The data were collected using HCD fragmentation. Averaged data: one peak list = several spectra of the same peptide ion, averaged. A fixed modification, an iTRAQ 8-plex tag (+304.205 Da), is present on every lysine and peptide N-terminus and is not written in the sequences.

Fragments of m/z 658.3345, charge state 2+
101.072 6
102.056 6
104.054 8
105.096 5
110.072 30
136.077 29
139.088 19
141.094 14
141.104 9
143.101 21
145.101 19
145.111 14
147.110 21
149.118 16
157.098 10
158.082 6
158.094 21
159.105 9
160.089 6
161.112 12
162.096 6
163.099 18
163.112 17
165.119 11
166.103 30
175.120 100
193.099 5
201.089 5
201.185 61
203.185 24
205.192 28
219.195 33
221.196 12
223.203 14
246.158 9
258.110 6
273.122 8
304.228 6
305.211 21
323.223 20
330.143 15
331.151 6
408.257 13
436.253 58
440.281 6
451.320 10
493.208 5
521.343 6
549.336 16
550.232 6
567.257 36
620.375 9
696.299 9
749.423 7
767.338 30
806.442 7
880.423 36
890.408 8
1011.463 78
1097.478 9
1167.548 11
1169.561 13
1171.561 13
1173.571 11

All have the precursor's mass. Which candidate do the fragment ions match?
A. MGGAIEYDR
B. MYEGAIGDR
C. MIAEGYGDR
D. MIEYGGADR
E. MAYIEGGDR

Option C: MIAEGYGDR. Matches among the b and y ions: 3 for A, 3 for B, 10 for C, 5 for D and 3 for E.

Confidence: 0.99
Annotated peaks: {"102.056": "imm(E)", "104.054": "imm(M)", "136.077": "imm(Y)", "158.094": "y1-NH3", "175.120": "y1", "258.110": "internal AEG", "273.122": "y2-NH3", "305.211": "intact tag", "330.143": "y3-NH3", "331.151": "y3-NH3 13C", "408.257": "a1", "436.253": "b1", "493.208": "y4-NH3", "521.343": "a2", "549.336": "b2", "550.232": "y5-NH3", "567.257": "y5", "620.375": "b3", "696.299": "y6", "749.423": "b4", "767.338": "y7", "806.442": "b5", "880.423": "y8"}